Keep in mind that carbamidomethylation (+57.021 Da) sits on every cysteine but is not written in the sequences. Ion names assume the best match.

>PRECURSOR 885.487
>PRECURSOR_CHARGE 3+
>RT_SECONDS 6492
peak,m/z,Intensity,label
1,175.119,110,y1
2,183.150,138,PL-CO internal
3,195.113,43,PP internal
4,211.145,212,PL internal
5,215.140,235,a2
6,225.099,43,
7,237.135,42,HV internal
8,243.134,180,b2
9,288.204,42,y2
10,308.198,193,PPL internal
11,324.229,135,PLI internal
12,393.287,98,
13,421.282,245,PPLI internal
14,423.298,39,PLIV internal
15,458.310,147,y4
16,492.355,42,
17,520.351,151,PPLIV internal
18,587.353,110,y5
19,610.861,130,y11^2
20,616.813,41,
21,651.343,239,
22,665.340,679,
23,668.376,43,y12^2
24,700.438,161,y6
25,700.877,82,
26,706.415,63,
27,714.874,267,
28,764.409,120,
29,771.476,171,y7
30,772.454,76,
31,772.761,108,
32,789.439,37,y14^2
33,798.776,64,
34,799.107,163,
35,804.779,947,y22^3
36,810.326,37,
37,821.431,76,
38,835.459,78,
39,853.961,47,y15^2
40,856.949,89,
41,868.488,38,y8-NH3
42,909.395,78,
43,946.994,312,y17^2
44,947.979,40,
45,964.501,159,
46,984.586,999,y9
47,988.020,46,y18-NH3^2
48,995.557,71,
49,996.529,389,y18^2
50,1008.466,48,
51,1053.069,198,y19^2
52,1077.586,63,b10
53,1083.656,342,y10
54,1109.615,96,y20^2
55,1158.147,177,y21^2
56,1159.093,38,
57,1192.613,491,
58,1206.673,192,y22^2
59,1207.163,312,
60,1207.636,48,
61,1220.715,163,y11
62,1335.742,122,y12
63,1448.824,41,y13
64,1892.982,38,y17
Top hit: LEPPLIVGEEEIDHVVNALEAVLR
Confidence: confident, 99%
Modifications: none; Formula: C119H196N30O38; Monoisotopic mass: 2653.4327 Da; Explained intensity: 65%; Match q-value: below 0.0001; Precursor neutral mass: 2653.439 Da

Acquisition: Species: Moorella thermoacetica ATCC 39073. Conditions of this sample: strain: ATCC 39073. Protease: trypsin. How were the spectra acquired? On Orbitrap Fusion Lumos, using HCD.